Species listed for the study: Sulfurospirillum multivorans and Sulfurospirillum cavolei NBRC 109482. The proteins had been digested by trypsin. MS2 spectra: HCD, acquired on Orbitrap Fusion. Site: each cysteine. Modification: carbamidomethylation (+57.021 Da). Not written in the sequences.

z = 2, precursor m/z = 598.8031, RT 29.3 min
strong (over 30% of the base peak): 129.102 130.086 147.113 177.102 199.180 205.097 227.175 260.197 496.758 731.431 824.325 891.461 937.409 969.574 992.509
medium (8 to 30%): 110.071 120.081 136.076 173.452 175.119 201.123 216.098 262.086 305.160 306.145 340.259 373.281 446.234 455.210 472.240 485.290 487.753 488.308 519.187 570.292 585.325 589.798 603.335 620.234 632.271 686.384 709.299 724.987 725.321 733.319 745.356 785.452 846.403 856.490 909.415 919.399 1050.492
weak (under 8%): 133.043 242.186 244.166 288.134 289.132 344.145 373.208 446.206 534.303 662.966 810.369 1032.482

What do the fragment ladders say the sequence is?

Neutral precursor mass: 1195.592 Da, from m/z 598.8031 at charge 2+.

The y ladder begins at 19.018 (water plus a proton) and is read from the C-terminus:
y1 147.113: +128.095 = K
y2 260.197: +113.084 = L/I
y3 373.281: +113.084 = L/I
y4 488.308: +115.027 = D
y5 603.335: +115.027 = D
y6 731.431: +128.096 = K
y7 891.461: +160.030 = C(+57.02)
y8 992.509: +101.048 = T
MH+ exceeds the last y ion by 204.09, corresponding to a gap that could be F + G

We read the b series from the N-terminus, starting from a proton (1.007):
b2 205.097: +204.090 = a gap that could be F + G
b3 306.145: +101.048 = T
b ion 709.299: +403.154 = an unassigned stretch
b ion 824.325: +115.026 = D
b ion 937.409: +113.084 = L/I
b ion 1050.492: +113.083 = L/I
From the final b ion to the full peptide (MH+, water subtracted): 128.10 = K

These steps get as far as (204.090 Da)TCKDDLLK, leaving the gaps open. L is written for L/I.

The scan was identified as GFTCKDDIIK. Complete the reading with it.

204.090: GF, 204.090 by calculation
Whole peptide: calculated 1195.591 Da, measured 1195.592.

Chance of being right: 0.99
Assigned peaks: imm. F = 120.08, y(1)-18 = 129.10, y(1)-17 = 130.09, imm. C(cam) = 133.04, y(1) = 147.11, a(2) = 177.10, b(2) = 205.10, y(2)-18 = 242.19, y(2) = 260.20, int TC = 262.09, b(3)-18 = 288.13, int CK = 289.13, b(3) = 306.15, int DDI = 344.15, y(3) = 373.28, y(7)^2+ = 446.23, int KDDI = 472.24, y(8)-18^2+ = 487.75, y(4) = 488.31, y(8)^2+ = 496.76, int CKDD = 519.19, y(9)^2+ = 570.29, y(5)-18 = 585.33, prec-18^2+ = 589.80, y(5) = 603.34, b(6) = 709.30, y(6) = 731.43, b(7) = 824.33, y(7) = 891.46, a(8) = 909.42, b(8)-18 = 919.40, b(8) = 937.41, y(8) = 992.51, b(9)-18 = 1032.48, b(9) = 1050.49
Likely interfering peptide: IILAVANKPEK, charge 2, m/z 598.37; its peaks: b(2) = 227.18, b(3) = 340.26, y(3) = 373.21, y(6) = 686.38, y(7) = 785.45, y(8) = 856.49, y(9) = 969.57